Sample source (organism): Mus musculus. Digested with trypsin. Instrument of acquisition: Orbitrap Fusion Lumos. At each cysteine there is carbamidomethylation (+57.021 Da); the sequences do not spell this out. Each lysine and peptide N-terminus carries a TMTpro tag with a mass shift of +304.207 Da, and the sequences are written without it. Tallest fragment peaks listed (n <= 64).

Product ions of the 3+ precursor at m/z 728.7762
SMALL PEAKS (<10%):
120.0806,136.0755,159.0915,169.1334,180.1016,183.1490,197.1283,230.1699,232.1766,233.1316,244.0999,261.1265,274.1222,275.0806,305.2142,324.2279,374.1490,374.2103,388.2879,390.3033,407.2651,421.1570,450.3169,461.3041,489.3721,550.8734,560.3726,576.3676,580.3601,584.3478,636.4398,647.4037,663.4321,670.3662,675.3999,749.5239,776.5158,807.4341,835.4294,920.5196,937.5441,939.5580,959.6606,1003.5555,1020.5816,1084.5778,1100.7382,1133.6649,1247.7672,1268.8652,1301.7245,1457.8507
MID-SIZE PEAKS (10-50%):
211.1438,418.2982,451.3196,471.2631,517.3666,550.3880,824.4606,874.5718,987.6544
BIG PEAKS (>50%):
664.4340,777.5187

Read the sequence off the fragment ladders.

The precursor is at m/z 728.7762, its charge is 3+, and its neutral mass is 2183.307 Da.

y series from the C-terminal end, starting value H2O + H+ (19.018):
y1 451.3196: +432.3018 = K(+304.21)
y2 550.3880: +99.0684 = V
y4 824.4606: +274.0726 = a gap that fits C(+57.02) + N (order open)
y5 937.5441: +113.0835 = L/I
y6 1084.5778: +147.0337 = M(+15.99)
End of the y ladder to MH+: 1099.74 = an unread stretch

b series (read from the N-terminus; start 1.007, a proton):
b1 418.2982: +417.2909 = L/I with the terminal +304.21
b2 517.3666: +99.0684 = V
b3 664.4340: +147.0674 = F
b4 777.5187: +113.0847 = L/I
b5 874.5718: +97.0531 = P
b6 987.6544: +113.0826 = L/I
b7 1100.7382: +113.0838 = L/I
b8 1247.7672: +147.0290 = M(+15.99)

These singly charged ions give only part of the sequence: LVFLPLLM(ox)L[274.0726]VK. L stands for leucine or isoleucine, which have the same mass.

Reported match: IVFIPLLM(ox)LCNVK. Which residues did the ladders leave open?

- C(cam)N: calculated 274.074, observed 274.0726
Peptide mass: 2183.307 Da (calculated).

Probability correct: 0.99
Ions assigned: 120.0806 immonium F; 183.1490 int. IP-CO; 211.1438 int. IP; 233.1316 int. LM(ox)-CO; 261.1265 int. LM(ox); 274.1222 int. LC; 275.0806 int. CN; 305.2142 whole tag; 324.2279 int. IPL; 374.1490 int. CNV; 374.2103 int. LLM(ox); 390.3033 a(1); 418.2982 b(1); 421.1570 int. M(ox)LC; 451.3196 y(1); 471.2631 int. PLLM(ox); 489.3721 a(2); 517.3666 b(2); 550.3880 y(2); 584.3478 int. PLLM(ox)L; 636.4398 a(3); 647.4037 y(3)-NH3; 664.4340 b(3); 749.5239 a(4); 777.5187 b(4); 807.4341 y(4)-NH3; 824.4606 y(4); 874.5718 b(5); 920.5196 y(5)-NH3; 937.5441 y(5); 959.6606 a(6); 987.6544 b(6); 1020.5816 y(6)-CH4SO; 1084.5778 y(6); 1100.7382 b(7); 1133.6649 y(7)-CH4SO; 1247.7672 b(8)